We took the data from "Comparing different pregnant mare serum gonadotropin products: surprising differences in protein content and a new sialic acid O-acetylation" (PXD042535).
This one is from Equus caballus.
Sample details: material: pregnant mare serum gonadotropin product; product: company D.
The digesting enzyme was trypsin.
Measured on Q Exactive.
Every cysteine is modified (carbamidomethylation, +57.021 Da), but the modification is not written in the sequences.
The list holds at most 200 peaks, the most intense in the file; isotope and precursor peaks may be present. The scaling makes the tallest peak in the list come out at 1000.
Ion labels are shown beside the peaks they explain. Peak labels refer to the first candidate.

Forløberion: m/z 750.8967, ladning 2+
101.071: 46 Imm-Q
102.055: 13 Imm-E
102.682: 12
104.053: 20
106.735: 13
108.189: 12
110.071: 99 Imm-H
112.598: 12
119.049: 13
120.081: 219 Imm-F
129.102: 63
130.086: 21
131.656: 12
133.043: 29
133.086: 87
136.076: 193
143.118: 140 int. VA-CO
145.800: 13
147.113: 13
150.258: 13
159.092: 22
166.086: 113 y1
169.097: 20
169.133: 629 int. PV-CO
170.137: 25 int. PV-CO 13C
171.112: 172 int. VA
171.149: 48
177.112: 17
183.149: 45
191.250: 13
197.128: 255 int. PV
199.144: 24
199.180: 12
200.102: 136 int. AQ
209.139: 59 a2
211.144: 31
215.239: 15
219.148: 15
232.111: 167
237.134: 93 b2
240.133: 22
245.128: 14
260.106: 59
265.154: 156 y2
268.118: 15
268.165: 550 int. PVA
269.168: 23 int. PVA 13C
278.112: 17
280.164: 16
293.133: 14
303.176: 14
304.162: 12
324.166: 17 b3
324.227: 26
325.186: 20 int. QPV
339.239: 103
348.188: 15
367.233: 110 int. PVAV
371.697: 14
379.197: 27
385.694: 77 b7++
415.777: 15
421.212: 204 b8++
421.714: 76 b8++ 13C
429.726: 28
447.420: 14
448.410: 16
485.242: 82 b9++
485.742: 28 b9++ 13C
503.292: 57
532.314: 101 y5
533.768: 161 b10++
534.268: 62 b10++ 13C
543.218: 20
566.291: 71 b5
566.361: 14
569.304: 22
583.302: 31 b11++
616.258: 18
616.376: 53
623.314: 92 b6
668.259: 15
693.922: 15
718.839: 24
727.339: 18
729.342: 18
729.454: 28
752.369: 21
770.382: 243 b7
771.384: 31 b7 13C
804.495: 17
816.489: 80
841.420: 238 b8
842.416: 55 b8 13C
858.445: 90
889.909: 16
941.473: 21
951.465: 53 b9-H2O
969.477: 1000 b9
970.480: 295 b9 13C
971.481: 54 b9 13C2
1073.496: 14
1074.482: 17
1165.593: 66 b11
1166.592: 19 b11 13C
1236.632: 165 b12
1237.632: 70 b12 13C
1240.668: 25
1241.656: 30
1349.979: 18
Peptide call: HVSLEGFAQPVAVF
Confidence in the match: very strong
PTMs: none
Elemental formula: C71H105N17O19
Bonds covered: 11 of 13
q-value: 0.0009
Termini: one end was not made by the enzyme